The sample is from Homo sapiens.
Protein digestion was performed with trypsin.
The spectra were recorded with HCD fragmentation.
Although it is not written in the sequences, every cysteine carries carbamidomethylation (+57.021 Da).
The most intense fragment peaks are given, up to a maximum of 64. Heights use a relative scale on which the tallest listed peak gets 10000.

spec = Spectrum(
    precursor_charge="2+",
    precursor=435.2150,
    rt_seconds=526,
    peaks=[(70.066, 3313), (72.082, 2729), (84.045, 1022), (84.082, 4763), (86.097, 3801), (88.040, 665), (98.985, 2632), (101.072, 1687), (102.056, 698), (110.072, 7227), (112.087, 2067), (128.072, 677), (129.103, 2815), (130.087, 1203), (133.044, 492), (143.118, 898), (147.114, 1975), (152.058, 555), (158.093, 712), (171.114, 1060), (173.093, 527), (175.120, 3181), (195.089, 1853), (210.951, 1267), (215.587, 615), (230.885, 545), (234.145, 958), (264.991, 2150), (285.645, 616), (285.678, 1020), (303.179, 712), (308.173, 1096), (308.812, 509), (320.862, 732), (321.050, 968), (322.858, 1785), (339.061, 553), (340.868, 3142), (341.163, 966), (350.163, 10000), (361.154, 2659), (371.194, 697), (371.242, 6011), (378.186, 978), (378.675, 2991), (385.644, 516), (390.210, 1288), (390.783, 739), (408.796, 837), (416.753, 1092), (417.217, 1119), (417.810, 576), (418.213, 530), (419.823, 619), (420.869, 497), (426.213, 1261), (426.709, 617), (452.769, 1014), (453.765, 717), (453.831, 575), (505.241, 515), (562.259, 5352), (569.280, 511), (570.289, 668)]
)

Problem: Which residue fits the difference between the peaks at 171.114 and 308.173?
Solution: A residue mass of 137.059, that of histidine (H), matches the observed gap of 137.059.

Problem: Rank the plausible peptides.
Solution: LGHGDTNR
Probability: 99%

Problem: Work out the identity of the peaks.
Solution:
imm L/I	86.097
imm D	88.040
imm H	110.072
imm R-NH3	112.087
a2	143.118
y1-NH3	158.093
b2	171.114
y1	175.120
b3	308.173
y6-H2O(2+)	341.163
y6(2+)	350.163
y7(2+)	378.675
y3	390.210
precursor-H2O(2+)	426.213
precursor-NH3(2+)	426.709
y4	505.241
y5	562.259

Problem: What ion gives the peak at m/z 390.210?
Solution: The ion at m/z 390.210 is y3, corresponding to the last 3 residues (TNR), charge 1+.

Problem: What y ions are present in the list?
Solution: y1, y3, y4, y5, y6 and y7.

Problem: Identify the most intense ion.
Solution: m/z: 350.163 | Ion: y6(2+) | Description: the last 6 residues (HGDTNR), charge 2+

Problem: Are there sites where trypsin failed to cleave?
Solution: No site was missed.